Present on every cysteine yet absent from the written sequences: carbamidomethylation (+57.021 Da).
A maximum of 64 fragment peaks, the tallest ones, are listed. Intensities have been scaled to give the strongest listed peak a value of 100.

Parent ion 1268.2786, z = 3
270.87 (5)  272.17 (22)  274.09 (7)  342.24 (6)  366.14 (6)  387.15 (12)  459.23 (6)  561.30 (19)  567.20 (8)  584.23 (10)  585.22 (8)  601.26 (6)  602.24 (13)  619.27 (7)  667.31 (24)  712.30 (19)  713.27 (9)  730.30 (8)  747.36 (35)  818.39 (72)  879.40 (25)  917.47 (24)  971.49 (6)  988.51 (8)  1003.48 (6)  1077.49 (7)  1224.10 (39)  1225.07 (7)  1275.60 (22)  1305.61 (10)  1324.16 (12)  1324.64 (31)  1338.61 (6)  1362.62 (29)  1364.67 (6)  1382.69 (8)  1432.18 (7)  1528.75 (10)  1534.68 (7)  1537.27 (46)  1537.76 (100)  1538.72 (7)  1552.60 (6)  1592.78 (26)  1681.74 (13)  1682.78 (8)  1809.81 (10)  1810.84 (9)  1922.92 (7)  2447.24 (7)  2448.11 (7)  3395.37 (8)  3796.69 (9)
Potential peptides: {"QEESQQPLTDLSPAGVTVLGAFGDSPTPTPDHEEPR": "strong, 90%"}
PTMs: none
Elemental formula: C163H252N44O61
Calculated monoisotopic mass: 3801.7970 Da
Error: +4.5 ppm
Matched intensity: 47%
Bonds covered: 16 of 35
Explained peaks:
y30++ 1537.27
y24++ 1224.10
y12 1362.62
y31-NH3++ 1592.78
y7 879.40
y5 667.31
y11 1275.60
y2 272.17
b6-H2O 712.30
b5 602.24
y15 1681.74
y26++ 1324.16
b3 387.15
b5-H2O 584.23
y30-NH3++ 1528.75
y17 1809.81
b6-NH3 713.27
b5-NH3 585.22
b6 730.30
y14 1534.68
y28++ 1432.18
y9 1077.49
y18 1922.92
b12-H2O 1338.61

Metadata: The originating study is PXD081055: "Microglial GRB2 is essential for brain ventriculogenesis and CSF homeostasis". The sample is from Mus musculus. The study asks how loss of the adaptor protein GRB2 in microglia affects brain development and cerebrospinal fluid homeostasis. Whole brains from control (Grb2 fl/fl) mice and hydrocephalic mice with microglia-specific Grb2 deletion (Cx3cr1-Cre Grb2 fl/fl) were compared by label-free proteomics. Digestion: trypsin. Setup: Q Exactive Plus, HCD.